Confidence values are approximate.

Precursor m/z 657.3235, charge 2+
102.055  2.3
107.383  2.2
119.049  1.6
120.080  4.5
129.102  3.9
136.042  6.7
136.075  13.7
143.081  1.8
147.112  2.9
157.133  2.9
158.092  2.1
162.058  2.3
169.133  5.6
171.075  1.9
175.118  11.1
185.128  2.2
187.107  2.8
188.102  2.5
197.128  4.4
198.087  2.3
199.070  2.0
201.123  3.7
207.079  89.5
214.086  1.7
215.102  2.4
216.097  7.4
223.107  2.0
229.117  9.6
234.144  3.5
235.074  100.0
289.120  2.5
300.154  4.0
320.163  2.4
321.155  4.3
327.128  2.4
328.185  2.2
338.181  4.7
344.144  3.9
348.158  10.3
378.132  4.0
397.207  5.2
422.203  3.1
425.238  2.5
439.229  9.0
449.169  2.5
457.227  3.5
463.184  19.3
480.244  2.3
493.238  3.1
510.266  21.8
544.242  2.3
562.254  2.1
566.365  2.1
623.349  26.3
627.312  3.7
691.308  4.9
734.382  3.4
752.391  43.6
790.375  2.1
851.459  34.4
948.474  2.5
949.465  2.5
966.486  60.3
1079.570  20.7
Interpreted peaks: 175.118 y1, 338.181 y2, 439.229 y3, 510.266 y4, 623.349 y5, 752.391 y6, 851.459 y7, 966.486 y8, 1079.570 y9, 235.074 b2, 348.158 b3, 463.184 b4, 562.254 b5, 158.092 y1-NH3, 321.155 y2-NH3, 422.203 y3-NH3, 493.238 y4-NH3, 734.382 y6-H2O, 948.474 y8-H2O, 949.465 y8-NH3, 544.242 b5-H2O, 136.042 a1, 207.079 a2, 320.163 a3, 157.133 AL-CO internal, 185.128 AL internal, 187.107 DV-CO internal, 201.123 LD-CO internal, 215.102 DV internal, 229.117 LD internal, 300.154 ALD internal, 328.185 LDV internal, 344.144 DVE internal, 457.227 LDVE internal, 102.055 E immonium, 136.075 Y immonium
Proposed sequence: M[Dioxidation]ALDVEIATYR
Probability: 85%
Could also be: another sequence or form (15%)
Formula: C56H92N14O20S
Precursor mass error: -0.7 ppm
Matched intensity: 86%
Cleavages seen: 9 of 10
Organism: Mus musculus
Neutral mass: 1312.632 Da
Residues the ladder does not order: M1-A2

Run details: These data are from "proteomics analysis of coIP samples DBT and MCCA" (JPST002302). The sample originates from Mus musculus. Protease: trypsin. Spectra were recorded on Q Exactive using HCD fragmentation.